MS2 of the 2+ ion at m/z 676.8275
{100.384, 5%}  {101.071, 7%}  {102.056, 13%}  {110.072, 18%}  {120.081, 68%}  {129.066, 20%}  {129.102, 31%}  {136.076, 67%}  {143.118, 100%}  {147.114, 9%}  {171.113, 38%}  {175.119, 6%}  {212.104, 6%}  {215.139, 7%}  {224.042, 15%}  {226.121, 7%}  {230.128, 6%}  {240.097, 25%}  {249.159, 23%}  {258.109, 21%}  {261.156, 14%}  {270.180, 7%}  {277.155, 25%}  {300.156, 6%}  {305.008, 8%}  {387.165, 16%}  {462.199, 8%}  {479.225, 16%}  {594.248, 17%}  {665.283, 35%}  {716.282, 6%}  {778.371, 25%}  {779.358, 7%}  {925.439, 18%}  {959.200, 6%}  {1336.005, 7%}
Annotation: 147.114 y_1, 261.156 y_2, 479.225 y_3, 594.248 y_4, 665.283 y_5, 778.371 y_6, 925.439 y_7, 171.113 b_2, 300.156 b_3, 129.102 y_1-H2O, 462.199 y_3-NH3, 143.118 a_2, 240.097 int(EQ-H2O), 258.109 int(EQ), 101.071 immonium Q, 102.056 immonium E, 120.081 immonium F
ID: GIEQFLADW(+31.99)NK
Confidence: 0.90
Lower-ranked matches: -
Monoisotopic mass: 1351.6408 Da
Intensity explained: 63%
Bond coverage: 9 of 10
From protein: Transaldolase (tal, P19669)
Species: Bacillus subtilis
Neutral mass: 1351.640 Da
Order not shown by the fragments: G1-I2

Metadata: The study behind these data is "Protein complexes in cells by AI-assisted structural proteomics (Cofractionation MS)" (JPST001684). The sample analysed here came from Bacillus subtilis subsp. subtilis str. 168. The sample: strain: 168. Proteins were digested with trypsin. MS used: Q Exactive.